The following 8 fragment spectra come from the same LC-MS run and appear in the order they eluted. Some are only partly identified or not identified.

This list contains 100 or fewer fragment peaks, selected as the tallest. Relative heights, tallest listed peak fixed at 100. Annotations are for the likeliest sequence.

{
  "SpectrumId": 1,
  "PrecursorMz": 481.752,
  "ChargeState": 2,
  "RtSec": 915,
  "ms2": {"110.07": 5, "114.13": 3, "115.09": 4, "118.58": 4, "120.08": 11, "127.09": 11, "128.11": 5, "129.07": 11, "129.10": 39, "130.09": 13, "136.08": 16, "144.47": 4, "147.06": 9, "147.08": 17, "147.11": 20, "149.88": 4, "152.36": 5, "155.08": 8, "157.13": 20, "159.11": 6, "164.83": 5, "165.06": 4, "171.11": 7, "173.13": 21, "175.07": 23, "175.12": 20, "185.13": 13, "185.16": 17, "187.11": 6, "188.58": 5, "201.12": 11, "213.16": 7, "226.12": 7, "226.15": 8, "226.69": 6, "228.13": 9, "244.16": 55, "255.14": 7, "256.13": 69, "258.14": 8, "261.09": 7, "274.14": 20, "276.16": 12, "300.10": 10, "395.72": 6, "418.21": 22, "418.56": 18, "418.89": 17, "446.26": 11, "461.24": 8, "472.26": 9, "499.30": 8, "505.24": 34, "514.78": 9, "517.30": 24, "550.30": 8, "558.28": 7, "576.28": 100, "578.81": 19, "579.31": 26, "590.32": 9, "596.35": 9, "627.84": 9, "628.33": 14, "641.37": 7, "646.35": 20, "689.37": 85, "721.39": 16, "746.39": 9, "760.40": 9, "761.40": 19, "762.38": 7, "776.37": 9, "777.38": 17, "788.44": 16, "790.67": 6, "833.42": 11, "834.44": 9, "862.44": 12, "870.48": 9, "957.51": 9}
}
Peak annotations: y1-H2O 129.10, y1-NH3 130.09, a2 147.08, y1 147.11, b2 175.07, y2-H2O 226.15, y2 244.16, b3-H2O 256.13, b3 274.14, y3 418.21, y4 505.24, y5-H2O 558.28, y5 576.28, y6 689.37, y7 788.44
Possible identities:
1) SSVLASC[+71.0371]PK	0.90
From protein: Transcription factor A, mitochondrial (TFAM, Q00059); Neutral mass: 961.489 Da

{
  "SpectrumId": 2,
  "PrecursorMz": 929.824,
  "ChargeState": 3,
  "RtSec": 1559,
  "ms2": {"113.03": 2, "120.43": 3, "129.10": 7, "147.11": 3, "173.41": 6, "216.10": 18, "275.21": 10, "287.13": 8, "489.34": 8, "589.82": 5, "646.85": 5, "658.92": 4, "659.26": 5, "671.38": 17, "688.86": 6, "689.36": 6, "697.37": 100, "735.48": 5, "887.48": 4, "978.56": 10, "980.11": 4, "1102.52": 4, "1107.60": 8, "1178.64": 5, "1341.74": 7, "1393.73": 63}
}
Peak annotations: -
Possible identities: none found
Neutral mass: 2786.450 Da

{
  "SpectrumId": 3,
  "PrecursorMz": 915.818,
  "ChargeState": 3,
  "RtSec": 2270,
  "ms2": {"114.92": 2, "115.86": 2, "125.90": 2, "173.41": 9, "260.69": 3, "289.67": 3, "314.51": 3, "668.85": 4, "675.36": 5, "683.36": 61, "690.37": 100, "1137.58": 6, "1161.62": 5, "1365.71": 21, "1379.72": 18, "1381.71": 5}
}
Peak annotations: -
Possible identities: unassigned
Neutral mass: 2744.432 Da

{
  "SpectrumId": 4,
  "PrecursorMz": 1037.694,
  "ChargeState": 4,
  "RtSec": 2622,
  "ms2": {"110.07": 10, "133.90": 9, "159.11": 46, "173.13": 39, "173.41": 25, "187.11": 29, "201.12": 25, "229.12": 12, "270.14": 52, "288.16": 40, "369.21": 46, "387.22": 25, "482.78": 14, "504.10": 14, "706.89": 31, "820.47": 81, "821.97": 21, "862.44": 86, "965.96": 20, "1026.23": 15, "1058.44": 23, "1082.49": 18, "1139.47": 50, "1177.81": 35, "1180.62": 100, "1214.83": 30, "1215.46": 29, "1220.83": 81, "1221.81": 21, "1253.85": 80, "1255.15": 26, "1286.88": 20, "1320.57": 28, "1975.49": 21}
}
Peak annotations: immonium H 110.07, a2 159.11, b2 187.11, b3-H2O 270.14, b3 288.16, b4-H2O 369.21, b4 387.22, y7 862.44, y23^2+ 1320.57
Possible identities:
1) SVTVVEDDEDEDGDDLLHHHHGSHC[+71.0371]SSSGDPAEYNLR with an M+3 precursor	0.60
Neutral mass: 4146.747 Da (M+3 peak)

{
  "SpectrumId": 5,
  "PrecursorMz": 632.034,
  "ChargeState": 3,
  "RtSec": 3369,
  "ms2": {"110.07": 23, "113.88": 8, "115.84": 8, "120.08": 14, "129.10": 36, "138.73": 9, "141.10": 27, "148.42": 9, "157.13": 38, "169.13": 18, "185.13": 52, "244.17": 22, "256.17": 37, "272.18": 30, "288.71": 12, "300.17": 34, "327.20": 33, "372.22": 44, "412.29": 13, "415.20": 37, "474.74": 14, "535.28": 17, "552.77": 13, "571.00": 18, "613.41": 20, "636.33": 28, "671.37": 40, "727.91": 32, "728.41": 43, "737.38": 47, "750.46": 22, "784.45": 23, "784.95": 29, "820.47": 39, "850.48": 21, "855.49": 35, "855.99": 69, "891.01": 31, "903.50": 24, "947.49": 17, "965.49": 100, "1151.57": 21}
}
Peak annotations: immonium H 110.07, y1-H2O 129.10, a2 157.13, b2 185.13, b3 256.17, b4 327.20, y4 372.22, y6 613.41, y13^2+ 671.37, y14^2+ 727.91, y14^2+ M+1 728.41, y7 750.46, y15^2+ 784.45, y15^2+ M+1 784.95, y17^2+ 855.49, y17^2+ M+1 855.99, y18^2+ 891.01, b10 903.50
Possible identities:
1) LAAAILGGVDQIHIKPGAK and a sodium ion in place of a proton (+21.982 Da), position not fixed by the fragments	0.90
From protein: rRNA 2'-O-methyltransferase fibrillarin (FBL, P22087); Neutral mass: 1893.080 Da

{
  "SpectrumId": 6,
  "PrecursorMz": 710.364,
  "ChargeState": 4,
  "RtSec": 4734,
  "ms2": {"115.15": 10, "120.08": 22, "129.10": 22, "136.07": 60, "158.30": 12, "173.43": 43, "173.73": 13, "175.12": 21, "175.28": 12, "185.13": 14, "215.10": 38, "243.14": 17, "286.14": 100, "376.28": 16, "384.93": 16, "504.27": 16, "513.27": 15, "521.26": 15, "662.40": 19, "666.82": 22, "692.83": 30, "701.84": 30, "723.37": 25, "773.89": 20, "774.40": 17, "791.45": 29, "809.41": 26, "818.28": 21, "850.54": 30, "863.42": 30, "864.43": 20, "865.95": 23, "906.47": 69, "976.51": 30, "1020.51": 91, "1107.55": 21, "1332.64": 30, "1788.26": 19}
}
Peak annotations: y1-H2O 129.10, immonium Y 136.07, int IDG 286.14, y5 504.27, y12^2+ 666.82, y13^2+ 723.37, y14^2+ 773.89, y15^2+ 809.41, b8 863.42, y16^2+ 865.95, b9 976.51, b10 1107.55, y12 1332.64
Possible identities:
1) LGGTKQDYLMLATLDENEEVIDGGKK with an M+1 precursor	0.90
Modified residues: none; Elemental formula: C122H201N31O44S; From protein: CCAAT/enhancer-binding protein zeta (CEBPZ, Q03701); Neutral mass: 2837.427 Da (M+1 peak)

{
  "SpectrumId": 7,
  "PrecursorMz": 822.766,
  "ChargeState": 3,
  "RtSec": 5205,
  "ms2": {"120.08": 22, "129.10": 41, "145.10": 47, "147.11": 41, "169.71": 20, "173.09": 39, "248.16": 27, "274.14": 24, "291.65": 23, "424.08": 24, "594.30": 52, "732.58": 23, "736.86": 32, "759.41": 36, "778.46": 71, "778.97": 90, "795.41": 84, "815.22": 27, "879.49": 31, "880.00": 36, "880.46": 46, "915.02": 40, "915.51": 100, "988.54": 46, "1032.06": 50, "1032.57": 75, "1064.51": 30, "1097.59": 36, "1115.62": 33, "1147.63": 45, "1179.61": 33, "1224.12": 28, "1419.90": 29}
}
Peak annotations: immonium F 120.08, y1-H2O 129.10, a2 145.10, y1 147.11, b2 173.09, y2 248.16, b3 274.14, y14^2+ 778.46, y14^2+ M+1 778.97, y16^2+ 879.49, y16^2+ M+1 880.00, y17^2+ 915.02, y18^2+ 988.54, y19^2+ 1032.06, y19^2+ M+1 1032.57
Possible identities:
1) TATESFASDPILYRPVAVALDTK with an M+1 precursor	0.40
Neutral mass: 2465.276 Da (M+1 peak)

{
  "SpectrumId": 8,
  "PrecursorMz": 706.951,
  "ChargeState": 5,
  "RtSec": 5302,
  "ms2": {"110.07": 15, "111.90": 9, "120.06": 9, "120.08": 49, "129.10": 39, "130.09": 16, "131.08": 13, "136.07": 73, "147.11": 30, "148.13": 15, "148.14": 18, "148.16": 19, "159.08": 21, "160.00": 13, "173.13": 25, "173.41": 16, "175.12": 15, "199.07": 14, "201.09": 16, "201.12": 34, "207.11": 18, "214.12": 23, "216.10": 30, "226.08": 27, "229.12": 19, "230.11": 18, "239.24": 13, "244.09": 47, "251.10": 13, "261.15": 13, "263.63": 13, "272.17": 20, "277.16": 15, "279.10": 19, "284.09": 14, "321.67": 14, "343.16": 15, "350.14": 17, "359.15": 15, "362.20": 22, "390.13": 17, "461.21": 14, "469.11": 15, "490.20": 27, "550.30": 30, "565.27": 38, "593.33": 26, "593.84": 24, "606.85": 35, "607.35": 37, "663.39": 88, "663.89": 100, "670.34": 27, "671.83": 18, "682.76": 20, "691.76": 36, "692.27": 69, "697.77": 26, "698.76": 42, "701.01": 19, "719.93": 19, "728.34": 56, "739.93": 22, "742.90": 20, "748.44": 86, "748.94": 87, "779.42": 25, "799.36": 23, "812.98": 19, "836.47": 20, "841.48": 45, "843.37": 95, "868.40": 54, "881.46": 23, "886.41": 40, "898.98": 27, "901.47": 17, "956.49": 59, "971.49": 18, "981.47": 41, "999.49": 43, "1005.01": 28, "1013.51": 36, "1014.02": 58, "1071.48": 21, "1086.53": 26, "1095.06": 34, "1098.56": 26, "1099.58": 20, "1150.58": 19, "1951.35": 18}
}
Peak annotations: immonium H 110.07, immonium F 120.08, y1-H2O 129.10, y1-NH3 130.09, y2^2+ 131.08, immonium Y 136.07, y1 147.11, int GEG-H2O 226.08, int GEG 244.09, y2 261.15, int NVE 343.16, y3 362.20, y9^2+ 550.30, y10^2+ 606.85, y10^2+ M+1 607.35, y11^2+ 663.39, y11^2+ M+1 663.89, b6 670.34, y12^2+ 719.93, y13-NH3^2+ 739.93, y13^2+ 748.44, y13^2+ M+1 748.94, b7 799.36, y15^2+ 841.48, b8-H2O 868.40, b8 886.41, y16^2+ 898.98, y17^2+ 956.49, a9 971.49, b9-H2O 981.47, b9 999.49, y18-H2O^2+ 1005.01, y18^2+ 1014.02, y19-H2O^2+ 1086.53, b10 1098.56, y9 1099.58
Possible identities:
1) FAHTNVESLVNEYDDN[+0.9840]GEGIILFRPSHLTNK	0.98
Modified residues: deamidation on N16; Elemental formula: C156H236N42O52; From protein: Protein disulfide-isomerase A3 (PDIA3, P30101); Neutral mass: 3529.719 Da

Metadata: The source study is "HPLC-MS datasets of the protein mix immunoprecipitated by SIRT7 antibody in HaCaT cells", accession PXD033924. The sample under study is from Homo sapiens. The sample: strain: HaCaT; material: keratinocyte cell lysate; medium: DMEM with 10% fetal bovine serum. The protein sample was treated with trypsin for digestion. Recorded with HCD fragmentation (instrument: Orbitrap Fusion).